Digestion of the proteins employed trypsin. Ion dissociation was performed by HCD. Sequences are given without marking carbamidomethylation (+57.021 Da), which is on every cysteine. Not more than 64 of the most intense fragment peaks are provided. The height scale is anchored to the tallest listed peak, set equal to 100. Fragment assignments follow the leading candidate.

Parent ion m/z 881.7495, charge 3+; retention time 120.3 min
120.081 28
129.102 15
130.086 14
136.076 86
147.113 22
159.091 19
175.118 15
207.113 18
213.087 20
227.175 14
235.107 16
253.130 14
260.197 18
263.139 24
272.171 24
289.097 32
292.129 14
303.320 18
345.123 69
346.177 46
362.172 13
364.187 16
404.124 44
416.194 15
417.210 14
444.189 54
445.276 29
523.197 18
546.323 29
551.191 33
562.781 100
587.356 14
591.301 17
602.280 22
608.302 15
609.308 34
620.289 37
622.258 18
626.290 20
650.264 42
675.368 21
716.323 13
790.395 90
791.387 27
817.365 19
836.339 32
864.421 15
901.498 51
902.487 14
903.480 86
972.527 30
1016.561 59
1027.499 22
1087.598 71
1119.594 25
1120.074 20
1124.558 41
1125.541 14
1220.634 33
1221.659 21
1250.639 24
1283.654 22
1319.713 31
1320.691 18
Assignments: y1 +K at 147.113, y2 +I at 260.197, y4 +GQ at 445.276, y5 +T at 546.323, y6 +E at 675.368, y7 +D at 790.395, y8 +I at 903.480, y9 +L at 1016.561, y10 +A at 1087.598, b2 +CQ at 289.097, b3 +D at 404.124, b4 +F at 551.191, b5 +V at 650.264, b6 +W at 836.339, y1-H2O at 129.102, y1-NH3 at 130.086, a4 at 523.197, int(YA-CO) at 207.113, int(PD) at 213.087, int(LI) at 227.175, int(YA) at 235.107, int(DFV) at 362.172, imm(F) at 120.081, imm(Y) at 136.076, imm(W) at 159.091
Putative IDs:
- CQDFVWGPDSNSYALIDETGQIK (confidence 0.90)
Modified residues: only the fixed ones
Order not shown by the fragments: C1-Q2, G7-Y13, G20-Q21